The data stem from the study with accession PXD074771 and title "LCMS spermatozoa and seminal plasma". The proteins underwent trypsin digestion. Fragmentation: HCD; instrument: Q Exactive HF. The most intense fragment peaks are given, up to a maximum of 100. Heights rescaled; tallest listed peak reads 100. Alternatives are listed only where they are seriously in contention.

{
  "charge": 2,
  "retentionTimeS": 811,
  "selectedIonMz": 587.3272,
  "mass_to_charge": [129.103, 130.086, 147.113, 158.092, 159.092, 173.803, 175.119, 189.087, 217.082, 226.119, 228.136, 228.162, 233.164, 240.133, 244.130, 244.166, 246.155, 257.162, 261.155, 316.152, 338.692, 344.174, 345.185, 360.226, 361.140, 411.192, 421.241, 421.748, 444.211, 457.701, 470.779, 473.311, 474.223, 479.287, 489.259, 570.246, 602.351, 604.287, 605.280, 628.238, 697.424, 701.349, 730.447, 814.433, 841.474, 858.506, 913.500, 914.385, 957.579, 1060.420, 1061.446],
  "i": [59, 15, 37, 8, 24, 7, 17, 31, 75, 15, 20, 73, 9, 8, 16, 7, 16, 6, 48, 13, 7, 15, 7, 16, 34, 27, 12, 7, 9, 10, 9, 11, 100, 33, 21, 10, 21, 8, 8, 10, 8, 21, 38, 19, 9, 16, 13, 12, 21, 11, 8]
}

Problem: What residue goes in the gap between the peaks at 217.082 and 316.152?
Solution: Gap 99.070: valine (V), residue mass 99.068.

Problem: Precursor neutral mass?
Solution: By the relation M = (m/z − 1.00728) × 2, M is 1172.640 Da.

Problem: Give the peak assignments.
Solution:
ion	m/z
y1 +K	147.113
y2 +N	261.155
y3 +V	360.226
y4 +I	473.311
y5 +E	602.351
y6 +K	730.447
y7 +Q	858.506
y8 +V	957.579
y8++	479.287
b2 +SE	217.082
b3 +V	316.152
b4 +Q	444.211
b6 +KE	701.349
b7 +I	814.433
b8 +V	913.500
y1-H2O	129.103
y1-NH3	130.086
y2-NH3	244.130
y7-NH3	841.474
y7-NH3++	421.241
y8-NH3++	470.779
a2	189.087
int(VQ)	228.136
int(QK)	257.162

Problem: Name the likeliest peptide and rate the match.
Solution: {"SEVQKEIVNK": 0.99}